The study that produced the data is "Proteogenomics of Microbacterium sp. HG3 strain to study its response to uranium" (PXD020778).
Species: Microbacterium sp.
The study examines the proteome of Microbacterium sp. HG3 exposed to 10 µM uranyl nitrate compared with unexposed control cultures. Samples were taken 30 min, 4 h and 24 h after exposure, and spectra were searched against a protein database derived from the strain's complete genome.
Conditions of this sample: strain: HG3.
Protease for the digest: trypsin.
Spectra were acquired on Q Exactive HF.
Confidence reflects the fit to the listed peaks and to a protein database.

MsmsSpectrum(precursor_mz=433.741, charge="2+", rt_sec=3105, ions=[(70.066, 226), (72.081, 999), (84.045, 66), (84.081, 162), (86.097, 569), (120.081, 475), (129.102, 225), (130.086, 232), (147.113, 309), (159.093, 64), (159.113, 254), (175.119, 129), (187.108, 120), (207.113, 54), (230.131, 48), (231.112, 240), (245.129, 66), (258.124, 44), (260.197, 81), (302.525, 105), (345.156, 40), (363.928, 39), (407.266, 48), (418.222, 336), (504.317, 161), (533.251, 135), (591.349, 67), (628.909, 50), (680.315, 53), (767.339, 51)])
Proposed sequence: QFSPFLK
Posterior probability: 99%
Modified residues: none
Formula: C43H63N9O10
Share of listed intensity explained: 51%
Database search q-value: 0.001
Precursor neutral mass: 865.467 Da
Identified fragments: 147.113 (y1 +K), 260.197 (y2 +L), 407.266 (y3 +F), 504.317 (y4 +P), 591.349 (y5 +S), 129.102 (y1-H2O), 130.086 (y1-NH3), 258.124 (b2-H2O), 345.156 (b3-H2O), 245.129 (internal PF), 70.066 (imm(P)), 84.045 (imm(Q-NH3)), 84.081 (imm(K-NH3)), 86.097 (imm(L/I)), 120.081 (imm(F))